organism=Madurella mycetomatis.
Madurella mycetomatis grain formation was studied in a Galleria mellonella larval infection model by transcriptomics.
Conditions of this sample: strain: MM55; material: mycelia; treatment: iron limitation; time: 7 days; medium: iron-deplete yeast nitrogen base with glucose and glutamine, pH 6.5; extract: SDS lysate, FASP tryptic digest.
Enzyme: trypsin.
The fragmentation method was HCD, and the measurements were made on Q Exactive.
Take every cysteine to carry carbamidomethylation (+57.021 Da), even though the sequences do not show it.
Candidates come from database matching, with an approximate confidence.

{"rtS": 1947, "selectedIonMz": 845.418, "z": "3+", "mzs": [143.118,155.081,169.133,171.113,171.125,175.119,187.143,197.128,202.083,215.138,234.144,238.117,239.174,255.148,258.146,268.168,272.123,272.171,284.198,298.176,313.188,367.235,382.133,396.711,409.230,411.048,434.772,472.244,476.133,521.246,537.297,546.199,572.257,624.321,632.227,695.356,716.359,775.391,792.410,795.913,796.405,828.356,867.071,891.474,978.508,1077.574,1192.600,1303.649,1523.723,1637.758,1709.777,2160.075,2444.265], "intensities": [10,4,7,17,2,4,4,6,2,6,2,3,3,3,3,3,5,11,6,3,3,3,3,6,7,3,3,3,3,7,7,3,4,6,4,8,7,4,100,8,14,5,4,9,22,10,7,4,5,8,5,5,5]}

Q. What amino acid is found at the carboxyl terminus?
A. R, arginine.

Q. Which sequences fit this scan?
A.
#1 AVLTTSGPVANSDEDVSVPASQHPR [99%]

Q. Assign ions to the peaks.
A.
175.119	y1
272.171	y2
409.230	y3
537.297	y4
624.321	y5
695.356	y6
792.410	y7
396.711	y7++
891.474	y8
978.508	y9
1077.574	y10
1192.600	y11
1523.723	y14
1637.758	y15
171.113	b2
284.198	b3
255.148	y2-NH3
775.391	y7-NH3
1303.649	y12-H2O
367.235	b4-H2O
143.118	a2
155.081	int(GP)
169.133	int(PV-CO)
187.143	int(LT-CO)
197.128	int(PV)
202.083	int(NS)
215.138	int(LT)
521.246	int(PASQH)

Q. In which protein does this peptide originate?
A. GTP-binding protein YjiA (MMYC01_204213, A0A175W2V0), residues 298 to 322.

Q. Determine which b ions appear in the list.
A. b2 and b3.

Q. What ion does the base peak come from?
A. Assignment for m/z 792.410: y7, i.e. the last 7 residues (PASQHPR), charge 1+.

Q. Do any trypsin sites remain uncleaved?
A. It has none.